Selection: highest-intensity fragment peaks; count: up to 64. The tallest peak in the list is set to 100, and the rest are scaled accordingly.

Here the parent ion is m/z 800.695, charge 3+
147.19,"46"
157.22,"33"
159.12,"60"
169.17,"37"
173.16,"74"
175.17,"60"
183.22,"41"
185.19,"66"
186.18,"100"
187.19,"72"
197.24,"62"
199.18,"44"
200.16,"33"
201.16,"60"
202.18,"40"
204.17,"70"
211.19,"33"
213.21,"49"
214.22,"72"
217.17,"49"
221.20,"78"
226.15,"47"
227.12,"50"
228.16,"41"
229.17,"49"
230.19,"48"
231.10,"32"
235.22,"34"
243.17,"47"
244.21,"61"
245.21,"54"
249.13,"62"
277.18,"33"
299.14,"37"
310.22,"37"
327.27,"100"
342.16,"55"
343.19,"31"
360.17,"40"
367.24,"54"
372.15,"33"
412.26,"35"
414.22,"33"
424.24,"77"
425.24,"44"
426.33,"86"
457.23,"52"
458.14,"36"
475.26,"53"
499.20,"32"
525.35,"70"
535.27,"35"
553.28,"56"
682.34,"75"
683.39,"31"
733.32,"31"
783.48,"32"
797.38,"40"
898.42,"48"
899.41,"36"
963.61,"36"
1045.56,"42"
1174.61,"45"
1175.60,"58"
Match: ENPTEELSNLVEFTDEEGYGK
Estimated confidence: confident, 99%
Other contenders: n/a
Formula: C103H154N24O42 | Backbone bonds with an ion: 11 of 20
Labelled peaks:
  186.18 y2-H2O
  424.24 y4
  682.34 y6
  204.17 y2
  244.21 b2
  553.28 y5
  367.24 y3
  898.42 y8
  147.19 y1
  1174.61 y10
  1045.56 y9
  797.38 y7
  899.41 y8 iso1
  683.39 y6 iso1

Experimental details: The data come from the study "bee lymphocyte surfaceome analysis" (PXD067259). The sample was prepared from Apis mellifera. The sample: material: hemocytes; extract: cell-surface tryptic shaving peptides. Proteolytic enzyme: trypsin. Instrument: Orbitrap Exploris 240, HCD. Expect fragment mass errors of up to 0.5 m/z.